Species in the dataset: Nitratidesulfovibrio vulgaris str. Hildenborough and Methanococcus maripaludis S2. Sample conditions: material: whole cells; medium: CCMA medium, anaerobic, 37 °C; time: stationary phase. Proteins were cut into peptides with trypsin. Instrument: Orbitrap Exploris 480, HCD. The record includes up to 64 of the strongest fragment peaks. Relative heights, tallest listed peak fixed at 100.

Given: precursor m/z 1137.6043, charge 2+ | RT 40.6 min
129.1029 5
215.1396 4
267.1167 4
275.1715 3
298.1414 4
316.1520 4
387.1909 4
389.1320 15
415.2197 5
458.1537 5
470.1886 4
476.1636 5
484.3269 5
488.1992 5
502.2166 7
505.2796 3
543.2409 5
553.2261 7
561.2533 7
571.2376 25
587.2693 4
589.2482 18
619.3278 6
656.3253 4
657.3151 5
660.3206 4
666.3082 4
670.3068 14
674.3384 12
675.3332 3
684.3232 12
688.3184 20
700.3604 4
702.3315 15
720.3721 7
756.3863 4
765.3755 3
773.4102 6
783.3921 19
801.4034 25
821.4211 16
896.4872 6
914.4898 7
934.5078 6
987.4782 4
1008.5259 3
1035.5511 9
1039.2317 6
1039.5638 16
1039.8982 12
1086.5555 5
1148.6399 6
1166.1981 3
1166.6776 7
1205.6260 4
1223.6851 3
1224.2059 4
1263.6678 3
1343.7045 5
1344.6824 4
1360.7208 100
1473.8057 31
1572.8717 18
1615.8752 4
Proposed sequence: ITGDDSIVLPDLTITTNMVQK (99%)
Modified residues: none | Calculated mass: 2273.1825 Da | Error: +5.1 ppm | Bonds covered: 16 of 20 | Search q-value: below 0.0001 | Species: Methanococcus maripaludis | Neutral mass: 2273.194 Da
Labelled peaks:
129.1029 5 y1-H2O
215.1396 4 b2
267.1167 4 unknown
275.1715 3 y2
298.1414 4 int DSI-H2O
316.1520 4 int DSI
387.1909 4 b4
389.1320 15 int TGDD
415.2197 5 int DSIV
458.1537 5 unknown
470.1886 4 unknown
476.1636 5 unknown
484.3269 5 unknown
488.1992 5 unknown
502.2166 7 b5
505.2796 3 y4
543.2409 5 unknown
553.2261 7 unknown
561.2533 7 a6
571.2376 25 b6-H2O
587.2693 4 unknown
589.2482 18 b6
619.3278 6 y5
656.3253 4 unknown
657.3151 5 unknown
660.3206 4 unknown
666.3082 4 unknown
670.3068 14 unknown
674.3384 12 a7
675.3332 3 unknown
684.3232 12 b7-H2O
688.3184 20 unknown
700.3604 4 unknown
702.3315 15 b7
720.3721 7 y6
756.3863 4 unknown
765.3755 3 unknown
773.4102 6 a8
783.3921 19 b8-H2O
801.4034 25 b8
821.4211 16 y7
896.4872 6 unknown
914.4898 7 b9
934.5078 6 y8
987.4782 4 unknown
1008.5259 3 unknown
1035.5511 9 y9
1039.2317 6 unknown
1039.5638 16 unknown
1039.8982 12 unknown
1086.5555 5 unknown
1148.6399 6 y10
1166.1981 3 unknown
1166.6776 7 unknown
1205.6260 4 unknown
1223.6851 3 unknown
1224.2059 4 unknown
1263.6678 3 y11
1343.7045 5 y12-NH3
1344.6824 4 unknown
1360.7208 100 y12
1473.8057 31 y13
1572.8717 18 y14
1615.8752 4 unknown